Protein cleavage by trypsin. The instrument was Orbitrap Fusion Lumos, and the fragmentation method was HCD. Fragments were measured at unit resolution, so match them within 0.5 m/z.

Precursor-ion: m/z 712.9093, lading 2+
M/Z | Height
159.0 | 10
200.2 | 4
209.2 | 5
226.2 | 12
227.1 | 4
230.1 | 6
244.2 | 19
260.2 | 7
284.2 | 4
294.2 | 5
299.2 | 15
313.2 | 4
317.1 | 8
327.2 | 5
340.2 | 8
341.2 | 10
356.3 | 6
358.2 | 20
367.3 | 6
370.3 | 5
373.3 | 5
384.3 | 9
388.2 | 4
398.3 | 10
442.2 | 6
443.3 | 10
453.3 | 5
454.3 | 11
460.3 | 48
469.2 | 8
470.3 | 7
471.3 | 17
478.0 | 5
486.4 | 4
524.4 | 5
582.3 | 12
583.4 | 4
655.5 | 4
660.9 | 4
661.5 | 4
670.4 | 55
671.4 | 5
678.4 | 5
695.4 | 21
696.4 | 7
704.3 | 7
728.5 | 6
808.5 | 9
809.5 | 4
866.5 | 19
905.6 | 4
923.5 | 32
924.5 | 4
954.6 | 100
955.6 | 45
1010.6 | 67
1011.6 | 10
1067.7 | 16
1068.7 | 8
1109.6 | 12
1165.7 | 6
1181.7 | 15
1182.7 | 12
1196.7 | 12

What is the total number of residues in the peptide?
Number of residues: 12.

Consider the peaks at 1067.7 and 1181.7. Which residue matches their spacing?
The spacing comes out at 114.0. That corresponds to asparagine (N), residue mass 114.0.

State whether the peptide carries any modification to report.
Negative.

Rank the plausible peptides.
DKNLPENQLLIK, 99%

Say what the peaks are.
b2-H2O: 226.2
b2: 244.2
y2: 260.2
b3-H2O: 340.2
b3-NH3: 341.2
y3-NH3: 356.3
b3: 358.2
y3: 373.3
a4: 443.3
b4-H2O: 453.3
b4-NH3: 454.3
b4: 471.3
y8^2: 478.0
y4: 486.4
y10-H2O^2: 582.3
y11^2: 655.5
y6: 728.5
y8: 954.6
y8+i: 955.6
y9: 1067.7
y9+i: 1068.7
b10: 1165.7
y10: 1181.7
y10+i: 1182.7

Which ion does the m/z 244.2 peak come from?
What appears at m/z 244.2 is b2, namely the first 2 residues (DK), charge 1+.

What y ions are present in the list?
y2, y3, y4, y6, y8, y9, y10 and y11.

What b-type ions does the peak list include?
b2, b3, b4 and b10.

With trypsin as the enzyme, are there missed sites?
Missed after K2; count 1.